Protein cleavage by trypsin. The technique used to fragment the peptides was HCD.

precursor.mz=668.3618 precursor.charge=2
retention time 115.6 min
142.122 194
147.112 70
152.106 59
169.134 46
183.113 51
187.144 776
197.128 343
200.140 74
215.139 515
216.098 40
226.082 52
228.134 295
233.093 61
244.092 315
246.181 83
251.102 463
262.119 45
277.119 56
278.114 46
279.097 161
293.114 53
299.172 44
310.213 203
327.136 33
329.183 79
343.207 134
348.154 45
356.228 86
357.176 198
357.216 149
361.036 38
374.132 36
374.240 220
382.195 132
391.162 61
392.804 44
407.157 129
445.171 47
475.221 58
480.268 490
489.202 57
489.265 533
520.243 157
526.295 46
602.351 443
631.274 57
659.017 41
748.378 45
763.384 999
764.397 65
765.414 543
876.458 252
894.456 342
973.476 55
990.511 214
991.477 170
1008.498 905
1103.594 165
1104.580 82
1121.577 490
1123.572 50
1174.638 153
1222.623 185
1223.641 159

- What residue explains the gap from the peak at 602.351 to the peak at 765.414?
  Observed 163.063, residue mass 163.063, matched to tyrosine (Y).

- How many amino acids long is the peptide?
  It has 11 residues.

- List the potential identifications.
  LTLNEYLDQVK
Assignment confidence: 0.99

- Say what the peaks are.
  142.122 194 none
147.112 70 y1+
152.106 59 none
169.134 46 none
183.113 51 none
187.144 776 a2+
197.128 343 b2-H2O+
200.140 74 int. LN-CO
215.139 515 b2+
216.098 40 int. NE-CO
226.082 52 int. NE-H2O
228.134 295 int. LN
233.093 61 none
244.092 315 int. NE
246.181 83 y2+
251.102 463 none
262.119 45 none
277.119 56 none
278.114 46 none
279.097 161 none
293.114 53 int. EY
299.172 44 none
310.213 203 b3-H2O+
327.136 33 none
329.183 79 int. TLN
343.207 134 none
348.154 45 none
356.228 86 y3-H2O+
357.176 198 int. LNE
357.216 149 y3-NH3+
361.036 38 none
374.132 36 none
374.240 220 y3+
382.195 132 none
391.162 61 none
392.804 44 none
407.157 129 int. NEY
445.171 47 none
475.221 58 none
480.268 490 none
489.202 57 none
489.265 533 y4+
520.243 157 int. LNEY
526.295 46 none
602.351 443 y5+
631.274 57 none
659.017 41 none
748.378 45 none
763.384 999 none
764.397 65 none
765.414 543 y6+
876.458 252 none
894.456 342 y7+
973.476 55 none
990.511 214 none
991.477 170 y8-NH3+
1008.498 905 y8+
1103.594 165 none
1104.580 82 none
1121.577 490 y9+
1123.572 50 none
1174.638 153 none
1222.623 185 y10+
1223.641 159 none

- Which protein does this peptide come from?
  Outer membrane protein (B9G79_04065, A0A1Z3ND76, Bdellovibrio bacteriovorus), residues 9 to 19.

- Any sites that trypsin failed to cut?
  Missed cleavages: none.

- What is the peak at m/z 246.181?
  What appears at m/z 246.181 is y2+, namely the last 2 residues (VK), charge 1+.

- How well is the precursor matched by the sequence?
  The calculated m/z is 668.3614, so the error is +0.6 ppm.